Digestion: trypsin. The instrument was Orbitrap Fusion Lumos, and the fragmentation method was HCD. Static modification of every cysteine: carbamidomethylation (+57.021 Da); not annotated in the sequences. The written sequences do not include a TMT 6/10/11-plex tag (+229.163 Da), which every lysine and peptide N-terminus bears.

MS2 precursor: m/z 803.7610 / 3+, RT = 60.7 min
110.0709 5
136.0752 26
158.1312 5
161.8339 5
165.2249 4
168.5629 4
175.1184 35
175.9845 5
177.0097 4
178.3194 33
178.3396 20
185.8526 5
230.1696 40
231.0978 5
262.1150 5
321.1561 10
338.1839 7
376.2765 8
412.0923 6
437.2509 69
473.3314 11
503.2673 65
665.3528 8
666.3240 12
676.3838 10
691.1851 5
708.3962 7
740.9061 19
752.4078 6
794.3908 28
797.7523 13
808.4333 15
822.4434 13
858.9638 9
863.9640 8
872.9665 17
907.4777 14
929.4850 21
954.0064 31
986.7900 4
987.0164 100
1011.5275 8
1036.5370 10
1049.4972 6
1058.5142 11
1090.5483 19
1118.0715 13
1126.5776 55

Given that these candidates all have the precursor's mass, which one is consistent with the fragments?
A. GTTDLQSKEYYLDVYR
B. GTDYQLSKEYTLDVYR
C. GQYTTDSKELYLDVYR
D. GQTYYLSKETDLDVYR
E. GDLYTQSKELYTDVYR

B. Matched b and y ions stand at 10 for A, 21 for B, 9 for C, 9 for D and 12 for E.

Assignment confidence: 99%
Interpreted peaks:
136.0752,immonium Y
175.1184,y1
230.1696,whole tag
321.1561,y2-NH3
338.1839,y2
437.2509,y3
503.2673,b3
665.3528,y5
666.3240,b4
676.3838,b8 2+
708.3962,y9 2+
740.9061,b9 2+
794.3908,b5
797.7523,p-H2O 3+
808.4333,y11 2+
822.4434,b10 2+
863.9640,b11-H2O 2+
872.9665,b11 2+
907.4777,b6
929.4850,y7
954.0064,y13 2+
987.0164,b13 2+
1011.5275,y14 2+
1036.5370,b14 2+
1058.5142,y8
1118.0715,b15 2+